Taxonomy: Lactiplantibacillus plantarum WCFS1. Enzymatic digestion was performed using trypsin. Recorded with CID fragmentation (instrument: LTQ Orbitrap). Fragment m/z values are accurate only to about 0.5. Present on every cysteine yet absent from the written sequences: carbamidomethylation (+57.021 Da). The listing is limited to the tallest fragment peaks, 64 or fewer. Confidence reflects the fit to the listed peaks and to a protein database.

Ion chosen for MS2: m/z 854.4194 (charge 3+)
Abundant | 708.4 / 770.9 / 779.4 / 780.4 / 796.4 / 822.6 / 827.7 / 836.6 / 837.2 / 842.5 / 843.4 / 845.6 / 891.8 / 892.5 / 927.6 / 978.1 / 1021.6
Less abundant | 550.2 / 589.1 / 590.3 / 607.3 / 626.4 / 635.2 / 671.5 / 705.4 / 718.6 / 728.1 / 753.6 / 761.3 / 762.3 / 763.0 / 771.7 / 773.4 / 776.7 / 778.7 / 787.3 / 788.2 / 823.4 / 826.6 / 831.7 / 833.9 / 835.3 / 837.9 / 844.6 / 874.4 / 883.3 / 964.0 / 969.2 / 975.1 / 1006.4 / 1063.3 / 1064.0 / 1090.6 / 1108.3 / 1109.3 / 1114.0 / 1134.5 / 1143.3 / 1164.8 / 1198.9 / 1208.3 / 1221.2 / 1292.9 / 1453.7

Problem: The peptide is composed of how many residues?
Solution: The peptide is 25 residues long.

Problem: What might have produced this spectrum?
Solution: YLSYSGAQHYVAISGNAATGNTTSK, high, 99%

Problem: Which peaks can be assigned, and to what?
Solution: 550.2 is y5; 607.3 is y6; 708.4 is y7; 770.9 is b14²⁺; 779.4 is y8; 891.8 is b17²⁺; 927.6 is b18²⁺; 978.1 is b19²⁺; 1006.4 is b20²⁺; 1021.6 is y11; 1114.0 is b22²⁺; 1143.3 is y23²⁺; 1164.8 is b23²⁺; 1208.3 is b24²⁺; 1453.7 is b13

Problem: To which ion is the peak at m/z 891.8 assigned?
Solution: That peak, m/z 891.8, is b17²⁺: the first 17 residues (YLSYSGAQHYVAISGNA), charge 2+.

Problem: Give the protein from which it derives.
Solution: Cell wall hydrolase/muramidase (acm2, F9URD9), residues 693 to 717.

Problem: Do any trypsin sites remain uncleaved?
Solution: None were missed.

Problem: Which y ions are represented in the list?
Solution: y5, y6, y7, y8, y11 and y23.